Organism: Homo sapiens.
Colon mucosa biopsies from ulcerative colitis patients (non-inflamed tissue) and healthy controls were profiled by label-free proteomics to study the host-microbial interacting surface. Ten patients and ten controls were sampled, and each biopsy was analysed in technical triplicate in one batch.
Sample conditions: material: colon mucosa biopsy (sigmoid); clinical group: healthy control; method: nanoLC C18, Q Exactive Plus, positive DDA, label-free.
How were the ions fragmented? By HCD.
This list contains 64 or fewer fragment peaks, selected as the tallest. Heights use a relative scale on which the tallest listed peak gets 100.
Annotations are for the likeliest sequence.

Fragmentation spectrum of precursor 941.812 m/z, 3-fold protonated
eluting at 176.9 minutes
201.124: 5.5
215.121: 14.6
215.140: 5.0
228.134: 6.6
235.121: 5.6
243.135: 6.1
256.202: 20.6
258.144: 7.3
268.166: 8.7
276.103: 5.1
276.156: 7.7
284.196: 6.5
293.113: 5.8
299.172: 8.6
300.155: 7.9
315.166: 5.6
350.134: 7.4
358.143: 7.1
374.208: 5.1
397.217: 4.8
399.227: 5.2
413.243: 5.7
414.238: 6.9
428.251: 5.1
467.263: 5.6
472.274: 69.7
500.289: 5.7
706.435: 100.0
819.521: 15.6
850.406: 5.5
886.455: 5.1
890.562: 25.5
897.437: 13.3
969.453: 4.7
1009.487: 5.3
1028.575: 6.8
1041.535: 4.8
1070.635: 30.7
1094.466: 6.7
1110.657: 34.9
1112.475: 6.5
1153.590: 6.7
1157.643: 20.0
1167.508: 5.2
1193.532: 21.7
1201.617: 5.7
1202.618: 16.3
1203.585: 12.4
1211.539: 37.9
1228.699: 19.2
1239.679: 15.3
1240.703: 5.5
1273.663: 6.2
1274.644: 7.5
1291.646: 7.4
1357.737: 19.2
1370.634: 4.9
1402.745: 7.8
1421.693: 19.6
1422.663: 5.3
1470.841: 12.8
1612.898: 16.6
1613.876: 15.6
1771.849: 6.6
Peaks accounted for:
ion	m/z
y6	706.435
y7	819.521
y8	890.562
y10	1110.657
y11	1239.679
y12	1402.745
y14	1612.898
b14	1421.693
int(GVT)	258.144
int(YEG)	350.134
int(PIY)	374.208
Peptide matches: {"VMDSGDGVTHIVPIYEGYALPHAILR": "90%"}
Chemical formula: C128H199N33O37S
Monoisotopic mass: 2822.4425 Da
Intensity explained: 31%
Protein: Beta-actin-like protein 2 (ACTBL2, Q562R1)
Location: 153-178
Species: Homo sapiens
Observed mass: 2822.414 Da